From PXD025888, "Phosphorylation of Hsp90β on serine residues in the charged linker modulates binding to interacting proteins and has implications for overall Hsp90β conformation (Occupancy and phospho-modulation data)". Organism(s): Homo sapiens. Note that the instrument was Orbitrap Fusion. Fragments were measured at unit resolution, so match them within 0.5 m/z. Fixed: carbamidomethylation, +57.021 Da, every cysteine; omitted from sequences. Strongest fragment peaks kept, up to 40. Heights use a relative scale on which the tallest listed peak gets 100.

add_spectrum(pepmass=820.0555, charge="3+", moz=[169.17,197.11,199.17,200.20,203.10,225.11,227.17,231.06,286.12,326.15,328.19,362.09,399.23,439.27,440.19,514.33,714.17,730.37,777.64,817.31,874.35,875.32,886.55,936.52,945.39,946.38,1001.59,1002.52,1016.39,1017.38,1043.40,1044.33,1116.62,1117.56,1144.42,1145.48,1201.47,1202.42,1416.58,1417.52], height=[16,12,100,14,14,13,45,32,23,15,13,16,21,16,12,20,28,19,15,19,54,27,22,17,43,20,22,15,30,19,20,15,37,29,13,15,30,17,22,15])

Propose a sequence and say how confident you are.
LLTEMVMSHSQGGAAAGSSEDLMK(+8.01)
Match probability: 99%
Other possibilities: none

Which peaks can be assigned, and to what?
a2: 199.17
b2: 227.17
y2: 286.12
b3: 328.19
y3: 399.23
b4-H2O: 439.27
y4: 514.33
y6: 730.37
y16++: 777.64
y7: 817.31
y8: 874.35
y8 iso1: 875.32
y18++: 886.55
y9: 945.39
y9 iso1: 946.38
y20++: 1001.59
y10: 1016.39
y10 iso1: 1017.38
y22++: 1116.62
y12: 1144.42
y13: 1201.47
y13 iso1: 1202.42
y15: 1416.58
y15 iso1: 1417.52

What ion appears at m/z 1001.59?
m/z 1001.59 = y20++; the last 20 residues (MVMSHSQGGAAAGSSEDLMK), charge 2+.

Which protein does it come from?
ADP-ribosylation factor-binding protein GGA1 (GGA1, Q9UJY5), residues 227 to 250.